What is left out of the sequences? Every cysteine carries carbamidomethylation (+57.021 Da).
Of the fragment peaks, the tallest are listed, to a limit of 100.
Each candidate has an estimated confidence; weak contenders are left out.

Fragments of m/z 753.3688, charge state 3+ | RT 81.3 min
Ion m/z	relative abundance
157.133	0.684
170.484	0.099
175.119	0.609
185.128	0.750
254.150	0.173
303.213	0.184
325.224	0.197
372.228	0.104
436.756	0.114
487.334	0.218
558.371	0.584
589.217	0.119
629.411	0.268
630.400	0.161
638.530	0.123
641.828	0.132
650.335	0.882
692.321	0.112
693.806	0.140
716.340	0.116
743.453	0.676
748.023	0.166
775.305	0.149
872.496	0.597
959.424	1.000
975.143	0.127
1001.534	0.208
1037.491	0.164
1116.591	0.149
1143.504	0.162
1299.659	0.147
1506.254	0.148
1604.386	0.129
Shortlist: {"LASVKDDDDPSNEENAAAIKR": "99%"}
Modified residues: none
Monoisotopic mass: 2257.0822 Da
Explained intensity: 81%
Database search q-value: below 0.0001
Protein: SH3 domain-containing protein (TRIADDRAFT_59818, B3S6I6)
Precursor neutral mass: 2257.085 Da
Ion assignments: a2+ at 157.133, y1+ at 175.119, b2+ at 185.128, b3-H2O+ at 254.150, y2+ at 303.213, y7++ at 372.228, y8++ at 436.756, y4+ at 487.334, y5+ at 558.371, y6+ at 629.411, y12-NH3++ at 641.828, y12++ at 650.335, b13++ at 693.806, y7+ at 743.453, y8+ at 872.496, b9+ at 959.424, y9+ at 1001.534, y19++ at 1037.491, b11+ at 1143.504, y12+ at 1299.659

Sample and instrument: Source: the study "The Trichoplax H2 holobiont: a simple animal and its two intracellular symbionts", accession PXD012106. The sample was obtained from Trichoplax sp. H2. Digestion: trypsin. Note that the data were acquired on Q Exactive with HCD fragmentation.